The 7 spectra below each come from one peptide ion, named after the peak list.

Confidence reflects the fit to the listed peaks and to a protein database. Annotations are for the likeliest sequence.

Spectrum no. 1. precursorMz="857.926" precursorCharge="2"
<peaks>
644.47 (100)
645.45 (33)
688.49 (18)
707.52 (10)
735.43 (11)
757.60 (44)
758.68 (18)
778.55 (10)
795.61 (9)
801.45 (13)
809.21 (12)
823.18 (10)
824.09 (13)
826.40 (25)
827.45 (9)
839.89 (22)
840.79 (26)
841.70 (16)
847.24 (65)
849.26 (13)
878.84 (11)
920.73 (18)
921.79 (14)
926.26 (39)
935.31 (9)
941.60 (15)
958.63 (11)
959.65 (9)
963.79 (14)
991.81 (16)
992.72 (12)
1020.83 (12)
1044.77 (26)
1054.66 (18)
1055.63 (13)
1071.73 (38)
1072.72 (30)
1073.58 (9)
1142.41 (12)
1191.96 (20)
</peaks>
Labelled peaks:
mz,ion
644.47,y6
757.60,y7
920.73,y8
991.81,y9
795.61,b7
958.63,b8
1071.73,b9
707.52,b6-17
778.55,b7-17
941.60,b8-17
1054.66,b9-17
849.26,prec-18^2+
645.45,y6 13C
758.68,y7 13C
992.72,y9 13C
1055.63,b9-17 13C
1072.72,b9 13C
Top candidate: VFFSNEAYLPSSTPR 90%
PTMs: none; Elemental formula: C79H115N19O24; Theoretical neutral mass: 1713.8362 Da; Intensity explained: 50%; Cleavages seen: 4 of 14; Observed mass: 1713.837 Da

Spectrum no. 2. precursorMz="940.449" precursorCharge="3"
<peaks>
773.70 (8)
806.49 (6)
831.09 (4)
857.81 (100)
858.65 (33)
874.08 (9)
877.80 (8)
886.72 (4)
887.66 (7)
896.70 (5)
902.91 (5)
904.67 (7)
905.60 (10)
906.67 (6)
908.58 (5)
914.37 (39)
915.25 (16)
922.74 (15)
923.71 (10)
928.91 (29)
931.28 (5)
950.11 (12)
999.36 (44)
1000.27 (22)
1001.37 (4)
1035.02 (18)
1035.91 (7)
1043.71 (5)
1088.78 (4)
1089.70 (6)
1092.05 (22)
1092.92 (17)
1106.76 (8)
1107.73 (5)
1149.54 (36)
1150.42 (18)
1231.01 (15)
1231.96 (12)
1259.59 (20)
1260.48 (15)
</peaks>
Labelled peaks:
mz,ion
857.81,y17^2+
914.37,y18^2+
999.36,y20^2+
1035.02,y21^2+
1092.05,y22^2+
1149.54,y23^2+
1231.01,y24^2+
1259.59,y25^2+
Top candidate: GGSTGYDNAVALPAGGAGDEEELGKENLK 90%
PTMs: none; Elemental formula: C118H187N33O47; Theoretical neutral mass: 2818.3257 Da; Intensity explained: 47%; Cleavages seen: 8 of 28; Observed mass: 2818.325 Da

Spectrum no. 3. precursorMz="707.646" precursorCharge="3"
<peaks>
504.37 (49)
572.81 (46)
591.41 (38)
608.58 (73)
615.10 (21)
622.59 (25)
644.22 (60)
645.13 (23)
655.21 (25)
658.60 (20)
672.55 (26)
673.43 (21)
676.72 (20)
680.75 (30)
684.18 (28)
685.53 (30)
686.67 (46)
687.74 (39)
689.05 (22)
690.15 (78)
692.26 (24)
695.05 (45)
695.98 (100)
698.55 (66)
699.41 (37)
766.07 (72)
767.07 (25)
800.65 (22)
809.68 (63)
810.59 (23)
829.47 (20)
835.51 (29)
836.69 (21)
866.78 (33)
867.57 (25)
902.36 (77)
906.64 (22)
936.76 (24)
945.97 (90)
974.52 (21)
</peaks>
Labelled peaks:
mz,ion
504.37,y6
591.41,y7
835.51,y9
906.64,y10
572.81,b10^2+
608.58,b11^2+
644.22,b12^2+
766.07,b14^2+
809.68,b15^2+
866.78,b17^2+
902.36,b18^2+
800.65,b15-18^2+
Top candidate: EAEKEEEDALAADESGGASGR 90%
PTMs: none; Elemental formula: C83H133N25O40; Theoretical neutral mass: 2119.9142 Da; Intensity explained: 37%; Cleavages seen: 7 of 20; Observed mass: 2119.916 Da

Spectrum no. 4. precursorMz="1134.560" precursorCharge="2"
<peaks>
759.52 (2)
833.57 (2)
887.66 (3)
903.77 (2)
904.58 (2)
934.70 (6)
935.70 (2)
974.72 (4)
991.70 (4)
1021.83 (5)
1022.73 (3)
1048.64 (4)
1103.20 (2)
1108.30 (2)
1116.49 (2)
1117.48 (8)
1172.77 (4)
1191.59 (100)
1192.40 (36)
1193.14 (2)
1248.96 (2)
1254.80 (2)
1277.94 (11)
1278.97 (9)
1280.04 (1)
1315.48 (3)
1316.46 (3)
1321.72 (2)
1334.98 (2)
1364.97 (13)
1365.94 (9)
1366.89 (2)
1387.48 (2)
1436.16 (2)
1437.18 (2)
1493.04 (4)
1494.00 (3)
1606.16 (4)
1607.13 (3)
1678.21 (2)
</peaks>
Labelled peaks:
mz,ion
833.57,y8
934.70,y9
1277.94,y12
1364.97,y13
1493.04,y14
1606.16,y15
904.58,b8
991.70,b9
759.52,b7-17
887.66,b8-17
974.72,b9-17
935.70,y9 13C
1278.97,y12 13C
1365.94,y13 13C
1494.00,y14 13C
1607.13,y15 13C
Top candidate: DFNNTALQSPFVTSGDVNTLK 90%
PTMs: none; Elemental formula: C99H154N26O35; Theoretical neutral mass: 2267.1070 Da; Intensity explained: 29%; Cleavages seen: 6 of 20; Observed mass: 2267.105 Da

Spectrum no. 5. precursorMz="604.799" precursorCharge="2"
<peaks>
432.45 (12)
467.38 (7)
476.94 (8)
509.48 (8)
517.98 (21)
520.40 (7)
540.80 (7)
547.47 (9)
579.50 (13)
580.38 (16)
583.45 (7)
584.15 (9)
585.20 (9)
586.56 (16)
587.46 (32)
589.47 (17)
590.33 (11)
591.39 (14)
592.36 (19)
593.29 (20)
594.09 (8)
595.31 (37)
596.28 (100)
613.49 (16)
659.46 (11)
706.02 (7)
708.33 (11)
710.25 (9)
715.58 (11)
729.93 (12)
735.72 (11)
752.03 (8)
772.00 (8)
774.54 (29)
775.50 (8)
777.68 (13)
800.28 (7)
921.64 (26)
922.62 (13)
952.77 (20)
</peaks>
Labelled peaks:
mz,ion
432.45,y4
659.46,y6
774.54,y7
921.64,y8
517.98,y9^2+
777.68,b7
596.28,prec-18^2+
775.50,y7 13C
922.62,y8 13C
Top candidate: SSLFDNLEAGR 99%
PTMs: none; Elemental formula: C51H81N15O19; Theoretical neutral mass: 1207.5833 Da; Intensity explained: 37%; Cleavages seen: 5 of 10; Observed mass: 1207.583 Da

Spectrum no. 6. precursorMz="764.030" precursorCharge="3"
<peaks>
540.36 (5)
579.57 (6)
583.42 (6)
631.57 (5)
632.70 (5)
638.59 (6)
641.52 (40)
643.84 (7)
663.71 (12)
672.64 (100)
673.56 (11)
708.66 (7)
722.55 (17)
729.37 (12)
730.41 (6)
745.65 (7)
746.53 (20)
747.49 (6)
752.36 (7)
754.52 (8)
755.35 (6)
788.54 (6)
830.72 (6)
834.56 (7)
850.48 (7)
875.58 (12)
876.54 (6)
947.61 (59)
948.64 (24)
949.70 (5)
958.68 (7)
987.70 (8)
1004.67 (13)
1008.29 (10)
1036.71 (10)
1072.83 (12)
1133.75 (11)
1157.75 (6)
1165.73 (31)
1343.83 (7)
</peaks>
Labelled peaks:
mz,ion
631.57,y6
746.53,y7
875.58,y8
1004.67,y9
1133.75,y10
1343.83,y12
672.64,y12^2+
850.48,y15^2+
1036.71,y18^2+
834.56,b7
947.61,b8
1157.75,b10
579.57,b10^2+
708.66,b12^2+
830.72,b14^2+
958.68,b17^2+
1008.29,b18^2+
1072.83,b19^2+
663.71,y12-18^2+
747.49,y7 13C
876.54,y8 13C
948.64,b8 13C
Top candidate: AFKEDQDIPIEEEDANAVEK 99%
PTMs: none; Elemental formula: C98H152N24O39; Theoretical neutral mass: 2289.0649 Da; Intensity explained: 64%; Cleavages seen: 12 of 19; Observed mass: 2289.068 Da

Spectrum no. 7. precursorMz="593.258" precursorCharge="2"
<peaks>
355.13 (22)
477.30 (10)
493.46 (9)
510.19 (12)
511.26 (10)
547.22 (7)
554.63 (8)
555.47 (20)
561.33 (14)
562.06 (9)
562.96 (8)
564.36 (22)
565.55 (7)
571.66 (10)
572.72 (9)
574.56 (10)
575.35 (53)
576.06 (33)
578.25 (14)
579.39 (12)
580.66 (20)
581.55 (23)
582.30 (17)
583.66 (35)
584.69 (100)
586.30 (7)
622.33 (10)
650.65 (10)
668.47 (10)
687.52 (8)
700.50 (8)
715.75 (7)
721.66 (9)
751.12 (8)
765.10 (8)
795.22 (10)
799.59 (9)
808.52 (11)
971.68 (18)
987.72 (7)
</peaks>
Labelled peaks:
mz,ion
622.33,y5
808.52,y7
564.36,b5
547.22,b5-17
584.69,prec-18^2+
565.55,b5 13C
Top candidate: M[Oxidation]DDDASQFLK 90%
PTMs: oxidation on M1; Elemental formula: C49H76N12O20S; Theoretical neutral mass: 1184.5020 Da; Intensity explained: 25%; Cleavages seen: 2 of 9; Observed mass: 1184.501 Da

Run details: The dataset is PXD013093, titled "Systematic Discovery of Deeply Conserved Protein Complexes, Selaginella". The sample is from Selaginella moellendorffii. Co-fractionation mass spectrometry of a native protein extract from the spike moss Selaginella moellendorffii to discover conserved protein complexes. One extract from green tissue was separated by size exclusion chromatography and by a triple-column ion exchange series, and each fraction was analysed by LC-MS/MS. Enzymatic digestion was performed using trypsin. Instrument: Orbitrap Fusion Lumos. Low-resolution MS/MS; allow 0.5 m/z on fragment masses.